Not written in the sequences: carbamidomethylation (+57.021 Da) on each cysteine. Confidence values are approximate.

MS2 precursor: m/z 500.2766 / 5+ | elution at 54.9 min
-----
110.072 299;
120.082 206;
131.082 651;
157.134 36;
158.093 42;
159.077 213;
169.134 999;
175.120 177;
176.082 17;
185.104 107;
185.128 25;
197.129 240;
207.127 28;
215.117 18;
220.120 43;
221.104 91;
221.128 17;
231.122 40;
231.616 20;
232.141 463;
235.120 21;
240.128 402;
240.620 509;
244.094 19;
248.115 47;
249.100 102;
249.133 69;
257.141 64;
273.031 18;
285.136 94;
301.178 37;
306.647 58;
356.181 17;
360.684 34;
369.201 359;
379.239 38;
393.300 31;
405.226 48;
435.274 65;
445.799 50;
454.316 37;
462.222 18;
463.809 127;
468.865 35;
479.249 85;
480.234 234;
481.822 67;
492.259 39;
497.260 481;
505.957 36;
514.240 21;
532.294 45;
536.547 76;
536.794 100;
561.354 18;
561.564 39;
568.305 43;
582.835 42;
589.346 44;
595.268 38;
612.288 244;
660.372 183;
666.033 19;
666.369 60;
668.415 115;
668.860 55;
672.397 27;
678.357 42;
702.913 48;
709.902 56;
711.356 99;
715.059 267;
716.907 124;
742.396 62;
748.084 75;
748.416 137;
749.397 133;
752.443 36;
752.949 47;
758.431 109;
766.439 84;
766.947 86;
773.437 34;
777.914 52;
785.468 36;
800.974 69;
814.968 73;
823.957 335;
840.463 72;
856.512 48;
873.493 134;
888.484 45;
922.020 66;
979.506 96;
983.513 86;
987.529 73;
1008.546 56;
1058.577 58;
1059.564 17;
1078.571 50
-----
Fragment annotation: 175.120 y1 +R, 232.141 y2 +G, 369.201 y3 +H, 185.104 y3++, 497.260 y4 +Q, 249.133 y4++, 612.288 y5 +D, 306.647 y5++, 711.356 y6 +V, 356.181 y6++, 582.835 y10++, 668.860 y12++ +GD, 742.396 y13++ +F, 777.914 y14++ +A, 666.033 y18+++, 715.059 y19+++ +F, 748.084 y20+++ +V, 159.077 b2 +SA, 158.093 y1-NH3, 215.117 y2-NH3, 479.249 y4-H2O, 480.234 y4-NH3, 240.620 y4-NH3++, 131.082 a2, 157.134 internal-AL-CO, 169.134 internal-PV-CO, 185.128 internal-AL, 197.129 internal-PV, 244.094 internal-DQ, 405.226 internal-FTR, 454.316 internal-RIAL, 110.072 imm. H, 120.082 imm. F, 748.416 y20+++ 13C
Rank 1: SAPVFTRALAFGDRIALVDQHGR 99%
Modifications: none; Chemical formula: C111H177N35O31; Calculated monoisotopic mass: 2496.3350 Da; Precursor error: +4.7 ppm; Bond coverage: 14 of 22; Source protein: Malonate--CoA ligase ACSF3, mitochondrial (ACSF3, Q4G176); Residues: 43-65; Species: Homo sapiens

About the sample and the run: Sample source (organism): Homo sapiens. Protease for the digest: trypsin. Fragmentation mode: HCD.